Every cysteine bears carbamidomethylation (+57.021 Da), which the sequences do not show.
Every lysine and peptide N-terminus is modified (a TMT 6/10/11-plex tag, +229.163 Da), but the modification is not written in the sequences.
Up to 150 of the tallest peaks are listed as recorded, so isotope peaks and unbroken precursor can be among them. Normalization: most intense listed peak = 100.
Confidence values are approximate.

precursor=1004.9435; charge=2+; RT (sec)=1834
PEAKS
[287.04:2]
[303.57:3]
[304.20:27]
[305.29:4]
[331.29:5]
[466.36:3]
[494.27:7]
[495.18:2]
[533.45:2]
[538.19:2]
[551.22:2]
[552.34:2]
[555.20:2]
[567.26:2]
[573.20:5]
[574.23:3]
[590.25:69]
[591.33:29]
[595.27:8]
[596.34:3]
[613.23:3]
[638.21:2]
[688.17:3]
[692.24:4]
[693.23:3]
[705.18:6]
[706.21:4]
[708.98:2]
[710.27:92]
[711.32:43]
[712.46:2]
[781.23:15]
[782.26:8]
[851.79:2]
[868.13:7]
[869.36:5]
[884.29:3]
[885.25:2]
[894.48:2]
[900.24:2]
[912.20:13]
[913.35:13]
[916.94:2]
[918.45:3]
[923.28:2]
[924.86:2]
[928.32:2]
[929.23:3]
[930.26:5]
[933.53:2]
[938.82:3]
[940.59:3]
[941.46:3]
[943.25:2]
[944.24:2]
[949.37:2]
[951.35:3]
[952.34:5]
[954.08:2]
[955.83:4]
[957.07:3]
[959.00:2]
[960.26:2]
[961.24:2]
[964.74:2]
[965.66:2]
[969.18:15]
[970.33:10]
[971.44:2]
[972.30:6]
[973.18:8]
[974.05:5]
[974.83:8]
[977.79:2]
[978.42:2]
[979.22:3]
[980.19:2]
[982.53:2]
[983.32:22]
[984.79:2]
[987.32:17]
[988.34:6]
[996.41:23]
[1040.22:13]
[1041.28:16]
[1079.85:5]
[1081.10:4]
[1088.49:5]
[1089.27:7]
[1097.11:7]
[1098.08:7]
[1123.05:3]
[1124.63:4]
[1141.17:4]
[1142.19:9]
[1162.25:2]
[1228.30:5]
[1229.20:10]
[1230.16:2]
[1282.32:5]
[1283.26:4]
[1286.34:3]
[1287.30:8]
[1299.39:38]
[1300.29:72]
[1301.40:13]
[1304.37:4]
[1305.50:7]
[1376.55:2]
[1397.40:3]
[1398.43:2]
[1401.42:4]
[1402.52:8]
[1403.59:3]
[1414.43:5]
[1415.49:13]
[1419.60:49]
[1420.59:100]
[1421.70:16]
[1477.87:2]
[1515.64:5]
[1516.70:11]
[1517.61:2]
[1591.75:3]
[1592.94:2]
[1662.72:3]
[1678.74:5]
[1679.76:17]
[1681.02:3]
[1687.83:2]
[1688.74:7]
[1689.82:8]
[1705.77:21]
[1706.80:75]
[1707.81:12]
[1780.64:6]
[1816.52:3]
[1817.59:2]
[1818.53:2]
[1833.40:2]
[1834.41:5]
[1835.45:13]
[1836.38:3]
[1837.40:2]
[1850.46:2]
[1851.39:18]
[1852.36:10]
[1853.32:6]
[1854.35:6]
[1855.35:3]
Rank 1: TYTDAMQTYN[+0.9840]GNDER
Est. probability: 0.99
Calculated monoisotopic mass: 2007.8683 Da
Backbone bonds with an ion: 11 of 14
Protein: Tetraspanin-7 (TSPAN7, P41732)
Location: 123-137
Species: Homo sapiens
Precursor neutral mass: 2007.872 Da
Order taken from the database: G11-D13, E14-R15
Peak identities: 304.20 -> y2, 331.29 -> b1, 494.27 -> b2, 495.18 -> b2 M+1, 573.20 -> y5-NH3, 574.23 -> y5-NH3 M+1, 590.25 -> y5, 591.33 -> y5 M+1, 595.27 -> b3, 596.34 -> b3 M+1, 688.17 -> y6-NH3, 692.24 -> b4-H2O, 705.18 -> y6, 710.27 -> b4, 711.32 -> b4 M+1, 781.23 -> b5, 782.26 -> b5 M+1, 868.13 -> y7, 884.29 -> a6, 894.48 -> b6-H2O, 912.20 -> b6, 951.35 -> y8-H2O, 952.34 -> y8-NH3, 969.18 -> y8, 970.33 -> y8 M+1, 1040.22 -> b7, 1228.30 -> y10, 1282.32 -> y11-NH3, 1283.26 -> y11-NH3 M+1, 1299.39 -> y11, 1397.40 -> y12-NH3, 1398.43 -> y12-NH3 M+1, 1402.52 -> b10-NH3, 1403.59 -> b10-NH3 M+1, 1414.43 -> y12, 1419.60 -> b10, 1515.64 -> y13, 1688.74 -> b13-NH3, 1689.82 -> b13-NH3 M+1, 1705.77 -> b13

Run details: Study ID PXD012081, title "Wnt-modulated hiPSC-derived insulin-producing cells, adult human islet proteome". Sample from Homo sapiens. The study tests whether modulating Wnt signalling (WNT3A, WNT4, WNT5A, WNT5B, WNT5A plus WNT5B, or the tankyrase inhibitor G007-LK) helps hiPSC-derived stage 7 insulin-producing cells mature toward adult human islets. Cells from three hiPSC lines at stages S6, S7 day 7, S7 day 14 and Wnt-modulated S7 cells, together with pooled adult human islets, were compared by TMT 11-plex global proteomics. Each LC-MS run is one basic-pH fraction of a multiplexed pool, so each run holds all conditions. Experimental condition: run type: fraction series; material: hiPSC-derived pancreatic endocrine cells and adult pancreatic islets (mixed in TMT pool); extract: basic pH reversed-phase peptide fraction. For digestion, trypsin was used. Fragmentation was carried out by CID, with Orbitrap Fusion as the instrument. Fragments were measured at unit resolution, so match them within 0.5 m/z.